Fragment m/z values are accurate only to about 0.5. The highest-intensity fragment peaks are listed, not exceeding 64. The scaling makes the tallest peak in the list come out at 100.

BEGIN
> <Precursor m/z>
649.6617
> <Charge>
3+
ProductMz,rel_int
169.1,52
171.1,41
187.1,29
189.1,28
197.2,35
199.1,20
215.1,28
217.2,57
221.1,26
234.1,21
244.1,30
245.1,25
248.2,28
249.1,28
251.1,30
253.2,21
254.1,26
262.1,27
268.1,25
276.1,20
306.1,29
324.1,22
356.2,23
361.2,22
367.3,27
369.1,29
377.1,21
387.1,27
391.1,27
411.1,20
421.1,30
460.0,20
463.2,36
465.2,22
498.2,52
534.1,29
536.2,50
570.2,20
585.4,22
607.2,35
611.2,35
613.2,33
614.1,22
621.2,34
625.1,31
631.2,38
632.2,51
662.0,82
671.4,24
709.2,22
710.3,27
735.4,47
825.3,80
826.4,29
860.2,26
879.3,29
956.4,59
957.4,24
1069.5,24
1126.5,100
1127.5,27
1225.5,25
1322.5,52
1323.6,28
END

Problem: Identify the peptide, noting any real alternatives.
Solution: TDC[Carbamidomethyl]TFPVGLMDVIHITK
Confidence in the match: 99%

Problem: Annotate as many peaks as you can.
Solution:
- 1126.5: y10
- 662.0: y12++
- 825.3: y7
- 956.4: y8
- 498.2: y4
- 1322.5: y12
- 735.4: y13++
- 611.2: y5
- 613.2: y11++
- 625.1: b5
- 826.4: y7 isotope
- 306.1: y5++
- 248.2: y2
- 1323.6: y12 isotope
- 710.3: y6
- 1127.5: y10 isotope
- 1225.5: y11
- 1069.5: y9
- 957.4: y8 isotope
- 361.2: y3
- 377.1: b3
- 460.0: b4-H2O

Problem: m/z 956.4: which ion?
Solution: The peak at m/z 956.4 comes from y8, that is, the last 8 residues (MDVIHITK), charge 1+.